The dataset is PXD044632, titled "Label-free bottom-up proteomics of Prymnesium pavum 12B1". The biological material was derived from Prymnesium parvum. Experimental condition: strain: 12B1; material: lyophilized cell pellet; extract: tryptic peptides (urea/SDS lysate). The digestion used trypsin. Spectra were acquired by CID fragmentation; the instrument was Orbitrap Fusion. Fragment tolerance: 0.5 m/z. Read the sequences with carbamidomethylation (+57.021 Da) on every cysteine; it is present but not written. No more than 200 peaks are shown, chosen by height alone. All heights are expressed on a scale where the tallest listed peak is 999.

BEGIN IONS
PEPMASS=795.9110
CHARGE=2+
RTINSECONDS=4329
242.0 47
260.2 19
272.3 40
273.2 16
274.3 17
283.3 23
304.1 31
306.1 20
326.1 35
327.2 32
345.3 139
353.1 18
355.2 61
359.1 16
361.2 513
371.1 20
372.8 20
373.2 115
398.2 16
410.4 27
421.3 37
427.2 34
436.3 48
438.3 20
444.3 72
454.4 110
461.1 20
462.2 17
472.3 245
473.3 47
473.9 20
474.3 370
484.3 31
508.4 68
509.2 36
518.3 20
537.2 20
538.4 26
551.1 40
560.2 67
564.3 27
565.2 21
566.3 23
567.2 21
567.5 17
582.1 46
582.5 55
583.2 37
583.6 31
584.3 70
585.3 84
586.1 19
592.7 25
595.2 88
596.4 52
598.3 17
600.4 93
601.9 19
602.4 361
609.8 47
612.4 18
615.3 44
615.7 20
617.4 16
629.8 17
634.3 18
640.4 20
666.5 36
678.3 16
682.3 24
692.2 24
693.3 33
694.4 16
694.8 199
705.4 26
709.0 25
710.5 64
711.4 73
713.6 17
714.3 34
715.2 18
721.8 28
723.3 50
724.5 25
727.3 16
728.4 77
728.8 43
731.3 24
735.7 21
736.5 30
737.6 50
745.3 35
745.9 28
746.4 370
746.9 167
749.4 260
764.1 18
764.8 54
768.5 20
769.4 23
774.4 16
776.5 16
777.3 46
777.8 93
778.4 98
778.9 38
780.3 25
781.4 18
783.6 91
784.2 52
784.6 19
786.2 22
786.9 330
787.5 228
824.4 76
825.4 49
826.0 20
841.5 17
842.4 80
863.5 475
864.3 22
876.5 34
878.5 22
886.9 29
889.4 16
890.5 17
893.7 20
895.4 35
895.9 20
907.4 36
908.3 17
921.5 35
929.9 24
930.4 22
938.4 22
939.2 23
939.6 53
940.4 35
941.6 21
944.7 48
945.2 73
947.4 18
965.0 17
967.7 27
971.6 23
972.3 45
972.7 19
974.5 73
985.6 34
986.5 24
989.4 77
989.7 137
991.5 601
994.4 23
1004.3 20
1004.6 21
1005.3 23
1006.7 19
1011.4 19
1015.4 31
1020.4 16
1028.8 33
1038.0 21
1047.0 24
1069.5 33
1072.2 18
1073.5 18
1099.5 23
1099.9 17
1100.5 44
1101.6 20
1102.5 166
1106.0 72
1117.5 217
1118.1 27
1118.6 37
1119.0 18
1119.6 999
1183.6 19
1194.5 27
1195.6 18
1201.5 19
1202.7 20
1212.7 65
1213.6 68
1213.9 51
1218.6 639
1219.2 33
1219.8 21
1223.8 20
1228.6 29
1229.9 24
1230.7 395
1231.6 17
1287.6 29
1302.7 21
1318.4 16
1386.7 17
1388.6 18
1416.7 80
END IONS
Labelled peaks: {"304.1": "y2 +ER", "361.2": "y3 +G", "474.3": "y4 +I", "602.4": "y5 +Q", "749.4": "y6 +F", "863.5": "y7 +N", "991.5": "y8 +Q", "1119.6": "y9 +Q", "1218.6": "y10 +V", "694.8": "y12++ +GI", "373.2": "b4", "472.3": "b5 +V", "600.4": "b6 +Q", "728.4": "b7 +Q", "842.4": "b8 +N", "989.7": "b9 +F", "1117.5": "b10 +Q", "1230.7": "b11 +I", "1287.6": "b12 +G", "1416.7": "b13 +E", "584.3": "y5-H2O", "585.3": "y5-NH3", "974.5": "y8-NH3", "1102.5": "y9-NH3", "355.2": "b4-H2O", "454.4": "b5-H2O", "710.5": "b7-H2O", "711.4": "b7-NH3", "971.6": "b9-H2O", "1212.7": "b11-H2O", "345.3": "a4", "444.3": "a5", "786.9": "precursor-H2O++", "473.3": "b5 13C", "586.1": "y5-NH3 13C", "864.3": "y7 13C", "1231.6": "b11 13C"}
Candidates: {"TTGIVQQNFQIGER": "99%"}
Chemical formula: C68H111N21O23; Mass error: -5.5 ppm; Intensity explained: 57%; Bonds covered: 11 of 13; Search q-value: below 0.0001; Organism: Prymnesium parvum; Precursor neutral mass: 1589.807 Da; Residues whose order the peaks leave open: G3-I4